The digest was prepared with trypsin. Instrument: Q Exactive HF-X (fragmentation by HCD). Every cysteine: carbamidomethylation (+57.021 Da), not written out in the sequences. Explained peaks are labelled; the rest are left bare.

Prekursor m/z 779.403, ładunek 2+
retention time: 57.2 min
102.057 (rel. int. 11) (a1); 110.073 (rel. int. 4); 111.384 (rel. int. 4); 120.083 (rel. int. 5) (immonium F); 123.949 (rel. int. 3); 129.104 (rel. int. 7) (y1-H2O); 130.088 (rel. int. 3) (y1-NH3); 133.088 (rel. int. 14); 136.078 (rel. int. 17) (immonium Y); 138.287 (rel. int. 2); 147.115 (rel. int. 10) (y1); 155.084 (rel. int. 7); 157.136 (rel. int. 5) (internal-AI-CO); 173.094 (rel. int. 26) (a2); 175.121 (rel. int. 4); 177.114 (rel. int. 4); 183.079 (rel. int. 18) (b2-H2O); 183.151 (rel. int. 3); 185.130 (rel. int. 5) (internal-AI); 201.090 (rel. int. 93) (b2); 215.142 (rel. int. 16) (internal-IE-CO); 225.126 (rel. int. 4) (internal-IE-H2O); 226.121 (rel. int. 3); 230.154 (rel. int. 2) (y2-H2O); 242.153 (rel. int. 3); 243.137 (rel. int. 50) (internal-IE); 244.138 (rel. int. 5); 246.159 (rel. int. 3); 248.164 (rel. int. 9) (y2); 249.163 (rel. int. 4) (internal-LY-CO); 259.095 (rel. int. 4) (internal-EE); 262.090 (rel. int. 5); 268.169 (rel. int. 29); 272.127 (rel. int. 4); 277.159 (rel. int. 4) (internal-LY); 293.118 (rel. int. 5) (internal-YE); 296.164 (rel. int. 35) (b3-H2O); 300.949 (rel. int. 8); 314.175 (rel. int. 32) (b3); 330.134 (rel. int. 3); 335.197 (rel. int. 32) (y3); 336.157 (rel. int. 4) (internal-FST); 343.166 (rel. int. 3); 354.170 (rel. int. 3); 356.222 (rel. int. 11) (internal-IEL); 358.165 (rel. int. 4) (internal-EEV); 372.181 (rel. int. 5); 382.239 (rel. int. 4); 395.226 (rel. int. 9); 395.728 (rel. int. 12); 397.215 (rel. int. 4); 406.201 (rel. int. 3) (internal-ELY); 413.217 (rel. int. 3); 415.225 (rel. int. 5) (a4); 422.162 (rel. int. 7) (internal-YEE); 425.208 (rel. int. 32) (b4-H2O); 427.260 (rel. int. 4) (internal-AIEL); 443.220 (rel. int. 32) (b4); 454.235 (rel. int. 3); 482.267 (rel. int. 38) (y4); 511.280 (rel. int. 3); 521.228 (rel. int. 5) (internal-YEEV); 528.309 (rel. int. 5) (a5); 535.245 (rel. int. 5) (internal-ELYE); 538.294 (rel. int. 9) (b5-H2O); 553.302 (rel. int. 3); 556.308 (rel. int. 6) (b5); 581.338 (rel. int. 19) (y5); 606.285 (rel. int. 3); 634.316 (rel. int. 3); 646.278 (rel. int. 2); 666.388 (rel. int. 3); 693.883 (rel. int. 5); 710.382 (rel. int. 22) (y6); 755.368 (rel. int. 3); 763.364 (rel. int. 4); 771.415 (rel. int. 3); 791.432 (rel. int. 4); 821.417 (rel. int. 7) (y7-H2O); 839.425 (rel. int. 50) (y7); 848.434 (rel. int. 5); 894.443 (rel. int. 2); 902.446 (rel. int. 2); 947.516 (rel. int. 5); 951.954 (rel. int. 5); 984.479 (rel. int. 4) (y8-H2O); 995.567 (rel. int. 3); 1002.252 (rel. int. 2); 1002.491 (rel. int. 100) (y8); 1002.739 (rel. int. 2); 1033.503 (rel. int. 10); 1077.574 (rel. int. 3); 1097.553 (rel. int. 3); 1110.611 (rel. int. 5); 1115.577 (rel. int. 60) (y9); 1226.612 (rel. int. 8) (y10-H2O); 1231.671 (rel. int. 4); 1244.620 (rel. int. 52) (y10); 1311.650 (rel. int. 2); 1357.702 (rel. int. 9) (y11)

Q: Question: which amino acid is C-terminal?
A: Lysine, symbol K.

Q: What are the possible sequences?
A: EAIELYEEVFSTK
Confidence in the match: 0.99
Also possible: nothing close

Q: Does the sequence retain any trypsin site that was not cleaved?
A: It has none.

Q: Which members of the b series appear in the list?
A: b2, b3, b4 and b5.

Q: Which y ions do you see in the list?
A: y1, y2, y3, y4, y5, y6, y7, y8, y9, y10 and y11.